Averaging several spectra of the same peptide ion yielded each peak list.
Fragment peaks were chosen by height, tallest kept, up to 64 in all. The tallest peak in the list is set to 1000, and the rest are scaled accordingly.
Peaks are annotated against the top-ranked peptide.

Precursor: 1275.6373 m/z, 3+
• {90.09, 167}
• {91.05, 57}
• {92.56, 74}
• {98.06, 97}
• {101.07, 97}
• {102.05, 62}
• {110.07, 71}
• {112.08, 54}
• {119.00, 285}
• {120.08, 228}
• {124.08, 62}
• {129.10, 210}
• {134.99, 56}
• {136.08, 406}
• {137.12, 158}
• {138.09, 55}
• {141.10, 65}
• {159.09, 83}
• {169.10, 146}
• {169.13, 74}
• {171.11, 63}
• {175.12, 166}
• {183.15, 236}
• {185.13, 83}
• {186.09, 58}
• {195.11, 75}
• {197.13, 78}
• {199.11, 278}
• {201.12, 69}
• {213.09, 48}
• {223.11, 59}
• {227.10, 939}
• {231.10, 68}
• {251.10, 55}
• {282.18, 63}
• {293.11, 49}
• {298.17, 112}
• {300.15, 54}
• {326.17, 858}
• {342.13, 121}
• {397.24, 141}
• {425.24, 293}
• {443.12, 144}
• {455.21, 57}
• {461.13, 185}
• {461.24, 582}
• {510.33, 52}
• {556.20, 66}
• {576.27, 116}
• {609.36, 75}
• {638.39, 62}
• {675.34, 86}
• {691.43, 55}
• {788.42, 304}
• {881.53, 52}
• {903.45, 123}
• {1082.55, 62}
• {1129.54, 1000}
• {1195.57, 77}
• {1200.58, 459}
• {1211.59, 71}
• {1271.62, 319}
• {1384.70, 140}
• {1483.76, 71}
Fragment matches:
  175.12 y1 +R
  461.24 y4 +SAQ
  576.27 y5 +D
  675.34 y6 +V
  788.42 y7 +L
  903.45 y8 +D
  1129.54 y10 +PE
  1200.58 y11 +A
  1271.62 y12 +A
  1384.70 y13 +L
  1483.76 y14 +V
  461.13 b4
  1082.55 b10
  1211.59 b11 +E
  443.12 b4-H2O
  556.20 b5-H2O
  141.10 internal AP-CO
  169.10 internal AP
  185.13 internal LA
  199.11 internal PE-CO
  223.11 internal SY-CO
  227.10 internal PE
  251.10 internal SY
  293.11 internal YE
  326.17 internal PEV
  342.13 internal PED
  425.24 internal PEVV
  455.21 internal PEDL
  609.36 internal PEVVLA
  101.07 immonium Q
  102.05 immonium E
  136.08 immonium Y
Likeliest peptide: C[Pyro-carbamidomethyl]TDTLKGPLLESYEICPIPEVVLAAPEDLVDSAQR, fairly high
Modifications: cyclised carbamidomethylation on C1 | Explained intensity: 71% | Order not shown by the fragments: C1-T4, L5-L10, S12-V21, P26-E27, S32-Q34

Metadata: Organism: Escherichia coli. MS2 fragmentation method: HCD.